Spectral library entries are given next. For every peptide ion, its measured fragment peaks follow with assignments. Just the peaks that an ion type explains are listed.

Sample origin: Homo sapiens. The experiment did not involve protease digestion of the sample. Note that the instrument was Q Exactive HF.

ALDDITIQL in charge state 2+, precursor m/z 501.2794
74.061, 3 (imm(T))
86.097, 100 (imm(L/I))
101.072, 21 (imm(Q))
132.102, 30 (y1)
157.134, 30 (a2)
185.129, 14 (b2)
187.144, 5 (int(IT-CO))
197.129, 11 (int(IT-H2O))
215.139, 7 (int(IT))
229.119, 2 (int(LD))
231.063, 2 (int(DD))
242.150, 29 (y2-H2O)
243.135, 17 (y2-NH3)
260.161, 9 (y2)
300.156, 4 (b3)
312.156, 4 (int(DIT-H2O))
330.166, 3 (int(DIT))
343.199, 2 (int(TIQ))
344.146, 11 (int(LDD))
415.183, 11 (b4)
445.193, 5 (int(DDIT))
528.268, 4 (b5)
611.305, 10 (b6-H2O)
629.316, 7 (b6)
Reliability: near certain

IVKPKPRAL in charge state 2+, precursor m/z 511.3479
72.081, 10 (imm(V))
84.081, 38 (imm(K-NH3))
86.097, 23 (imm(L/I))
132.102, 3 (y1)
185.165, 15 (a2)
213.160, 5 (b2)
341.223, 3 (y6^2+)
396.758, 2 (y7-NH3^2+)
439.266, 2 (y4-NH3)
456.292, 8 (y4)
584.386, 3 (y5)
681.440, 100 (y6)
809.536, 35 (y7)
908.604, 4 (y8)
1021.689, 16 (precursor)
Reliability: near certain